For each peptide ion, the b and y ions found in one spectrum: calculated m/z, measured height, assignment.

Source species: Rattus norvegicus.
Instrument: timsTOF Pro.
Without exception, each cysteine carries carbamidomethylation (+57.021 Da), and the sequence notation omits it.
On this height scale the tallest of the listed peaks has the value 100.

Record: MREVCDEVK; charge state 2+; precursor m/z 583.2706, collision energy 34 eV
- 246.181; 61 y(2)
- 288.149; 54 b(2)
- 375.224; 66 y(3)
- 417.191; 41 b(3)
- 516.260; 61 b(4)
- 650.281; 11 y(5)
- 676.291; 100 b(5)
- 791.317; 45 b(6)
- 920.360; 28 b(7)
- 1019.428; 34 b(8)

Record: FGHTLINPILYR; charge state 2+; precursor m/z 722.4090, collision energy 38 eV
- 342.156; 74 b(3)
- 443.204; 61 b(4)
- 556.288; 43 b(5)
- 661.403; 30 y(5)
- 669.372; 49 b(6)
- 775.446; 100 y(6)
- 783.415; 58 b(7)
- 888.530; 82 y(7)
- 993.552; 28 b(9)
- 1001.614; 14 y(8)
- 1102.662; 51 y(9)
- 1239.721; 18 y(10)

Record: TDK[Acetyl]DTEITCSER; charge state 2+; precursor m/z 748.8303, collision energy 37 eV
- 304.162; 57 y(2)
- 387.187; 69 b(3)
- 391.194; 53 y(3)
- 502.214; 27 b(4)
- 551.224; 27 y(4)
- 603.262; 27 b(5)
- 652.272; 100 y(5)
- 732.305; 29 b(6)
- 765.356; 35 y(6)
- 845.389; 36 b(7)
- 894.399; 39 y(7)
- 946.436; 14 b(8)
- 995.446; 57 y(8)
- 1106.467; 29 b(9)
- 1110.473; 78 y(9)
- 1193.499; 39 b(10)
- 1280.579; 28 y(10)
- 1395.606; 28 y(11)

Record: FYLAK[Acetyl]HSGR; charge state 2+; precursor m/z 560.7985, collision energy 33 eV
- 232.140; 25 y(2)
- 311.139; 50 b(2)
- 319.172; 28 y(3)
- 424.223; 25 b(3)
- 456.231; 47 y(4)
- 495.260; 23 b(4)
- 626.337; 30 y(5)
- 665.366; 37 b(5)
- 697.374; 95 y(6)
- 802.425; 28 b(6)
- 810.458; 100 y(7)
- 889.457; 37 b(7)
- 946.478; 13 b(8)
- 973.521; 33 y(8)

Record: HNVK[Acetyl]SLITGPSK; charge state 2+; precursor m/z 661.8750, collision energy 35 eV
- 234.145; 78 y(2)
- 252.109; 100 b(2)
- 331.198; 61 y(3)
- 388.219; 100 y(4)
- 489.267; 83 y(5)
- 521.283; 46 b(4)
- 602.351; 30 y(6)
- 608.315; 88 b(5)
- 715.435; 38 y(7)
- 721.399; 42 b(6)
- 802.467; 77 y(8)
- 834.483; 42 b(7)
- 935.531; 51 b(8)
- 972.572; 53 y(9)
- 992.552; 93 b(9)
- 1071.641; 28 y(10)
- 1176.637; 54 b(11)
- 1185.684; 42 y(11)